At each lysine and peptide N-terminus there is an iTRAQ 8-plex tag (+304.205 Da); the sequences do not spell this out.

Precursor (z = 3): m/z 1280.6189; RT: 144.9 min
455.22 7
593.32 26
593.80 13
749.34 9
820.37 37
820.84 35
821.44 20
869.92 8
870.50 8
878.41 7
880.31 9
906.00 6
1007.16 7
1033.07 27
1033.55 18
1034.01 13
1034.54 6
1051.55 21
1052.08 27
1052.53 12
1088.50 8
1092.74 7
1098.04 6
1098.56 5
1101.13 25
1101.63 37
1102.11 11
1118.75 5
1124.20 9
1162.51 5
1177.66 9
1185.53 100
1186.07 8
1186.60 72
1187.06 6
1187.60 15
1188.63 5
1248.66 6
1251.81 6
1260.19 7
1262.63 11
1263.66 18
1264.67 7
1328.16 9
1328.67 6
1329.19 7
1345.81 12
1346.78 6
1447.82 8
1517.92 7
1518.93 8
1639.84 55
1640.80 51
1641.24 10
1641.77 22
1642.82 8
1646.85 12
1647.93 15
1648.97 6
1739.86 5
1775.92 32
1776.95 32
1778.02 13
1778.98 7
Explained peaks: 1185.53 is y(11), 1639.84 is y(15), 1640.80 is y(15) M+1, 820.37 is y(15)^2, 1776.95 is b(14) M+1, 1775.92 is b(14), 1033.07 is y(20)^2, 593.32 is y(11)^2, 1101.13 is b(19)^2, 1051.55 is b(18)^2, 1647.93 is b(13) M+1, 1646.85 is b(13), 1345.81 is b(10), 1262.63 is b(22)-H2O^2, 1328.16 is b(23)^2, 749.34 is y(7), 869.92 is y(16)^2, 1518.93 is b(12) M+1, 1088.50 is y(10), 1007.16 is b(17)-H2O^2, 1517.92 is b(12), 878.41 is y(8), 1346.78 is b(10) M+1, 1162.51 is y(22)^2
Possible identities:
* LGLGIDEDEVTAEEPSAAVPDEIPPLEGDEDASR [90%]
Chemical formula: C156[13C]7H259N40[15N]O65
Calculated mass: 3838.8427 Da
Error: -2.0 ppm
Matched intensity: 51%
Precursor neutral mass: 3838.835 Da
Order not fixed by the main ion series: L1-V10, T11-A12, P15-A18, P20-I23, P25-L26, G28-R34

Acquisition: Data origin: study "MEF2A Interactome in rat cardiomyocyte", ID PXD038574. Sample source (organism): Rattus norvegicus. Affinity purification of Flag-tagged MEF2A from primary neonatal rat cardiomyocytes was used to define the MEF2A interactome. Anti-Flag magnetic bead IP, acidic elution, trypsin digestion, iTRAQ 6-plex labelling, pooled, C18 desalting and high-pH reversed-phase fractionation; nano-LC C18 on Orbitrap Fusion with SPS-MS3 quantification. Experimental condition: strain: Sprague Dawley; material: primary neonatal cardiomyocytes; treatment: anti-Flag immunoprecipitation; medium: DMEM/F12 with 10% fetal bovine serum; mixed conditions: 3 Flag-MEF2A transfected and 3 non-transfected control IPs. The digestion used trypsin. Precursors were fragmented using CID; instrument: Orbitrap Fusion. Low-resolution MS/MS; allow 0.5 m/z on fragment masses.